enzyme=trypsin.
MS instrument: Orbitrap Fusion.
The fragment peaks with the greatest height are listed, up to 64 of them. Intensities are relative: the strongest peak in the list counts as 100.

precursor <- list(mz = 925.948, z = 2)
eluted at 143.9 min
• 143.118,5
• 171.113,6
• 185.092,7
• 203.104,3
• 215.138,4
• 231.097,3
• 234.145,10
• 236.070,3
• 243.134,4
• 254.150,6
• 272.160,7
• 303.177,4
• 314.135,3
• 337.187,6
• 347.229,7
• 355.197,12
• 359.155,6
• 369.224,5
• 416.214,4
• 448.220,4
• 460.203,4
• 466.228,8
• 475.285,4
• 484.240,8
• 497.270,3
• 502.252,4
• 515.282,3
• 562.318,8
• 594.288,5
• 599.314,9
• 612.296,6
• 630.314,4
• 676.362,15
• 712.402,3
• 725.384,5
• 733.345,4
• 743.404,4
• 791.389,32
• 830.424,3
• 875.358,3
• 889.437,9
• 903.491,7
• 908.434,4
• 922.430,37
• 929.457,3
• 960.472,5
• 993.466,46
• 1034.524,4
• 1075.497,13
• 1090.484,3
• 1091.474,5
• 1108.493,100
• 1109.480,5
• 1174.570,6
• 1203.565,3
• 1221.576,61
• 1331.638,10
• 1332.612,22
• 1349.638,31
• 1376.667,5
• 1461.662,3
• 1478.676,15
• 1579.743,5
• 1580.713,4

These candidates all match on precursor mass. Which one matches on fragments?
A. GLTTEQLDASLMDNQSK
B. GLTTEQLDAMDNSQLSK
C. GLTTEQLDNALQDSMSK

(B)

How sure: near certain, 99%
Fragment assignments:
  143.118 a2
  171.113 b2
  185.092 int. TT-18
  203.104 int. TT
  215.138 int. LT
  231.097 int. TE
  234.145 y2
  254.150 b3-18
  272.160 b3
  347.229 y3
  355.197 b4-18
  359.155 int. TEQ
  416.214 int. SQLS
  460.203 int. TTEQ
  475.285 y4
  484.240 b5-18
  502.252 b5
  562.318 y5
  612.296 b6-18
  630.314 b6
  676.362 y6
  725.384 b7-18
  791.389 y7
  922.430 y8
  929.457 b9
  993.466 y9
  1090.484 y10-18
  1091.474 y10-17
  1108.493 y10
  1203.565 y11-18
  1221.576 y11
  1332.612 y12-17
  1349.638 y12
  1461.662 y13-17
  1478.676 y13